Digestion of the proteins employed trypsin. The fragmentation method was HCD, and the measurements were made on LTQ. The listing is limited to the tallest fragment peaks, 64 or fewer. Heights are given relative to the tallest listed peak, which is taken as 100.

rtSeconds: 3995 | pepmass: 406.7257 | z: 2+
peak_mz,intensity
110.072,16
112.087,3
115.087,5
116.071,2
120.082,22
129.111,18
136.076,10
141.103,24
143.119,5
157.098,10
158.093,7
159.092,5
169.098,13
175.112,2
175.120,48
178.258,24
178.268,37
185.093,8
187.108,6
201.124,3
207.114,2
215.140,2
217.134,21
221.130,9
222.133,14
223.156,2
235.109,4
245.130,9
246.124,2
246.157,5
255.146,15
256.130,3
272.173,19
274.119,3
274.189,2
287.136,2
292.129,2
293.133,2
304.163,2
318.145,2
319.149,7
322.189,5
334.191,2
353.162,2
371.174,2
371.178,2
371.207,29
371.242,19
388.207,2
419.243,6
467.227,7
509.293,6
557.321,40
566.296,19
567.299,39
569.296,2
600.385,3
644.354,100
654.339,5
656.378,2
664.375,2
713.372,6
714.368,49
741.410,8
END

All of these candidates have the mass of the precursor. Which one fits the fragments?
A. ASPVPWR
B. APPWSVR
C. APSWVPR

It's C: APSWVPR.

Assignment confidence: near certain
Assigned peaks:
175.120,y1 +R
272.173,y2 +P
371.242,y3 +V
557.321,y4 +W
644.354,y5 +S
741.410,y6 +P
371.207,y6^2
169.098,b2 +AP
256.130,b3 +S
158.093,y1-NH3
255.146,y2-NH3
141.103,a2
157.098,internal PS-CO
185.093,internal PS
246.124,internal SW-CO
274.119,internal SW
353.162,internal PSW-H2O
371.174,internal PSW
567.299,internal PSWVP
112.087,imm(R-NH3)
159.092,imm(W)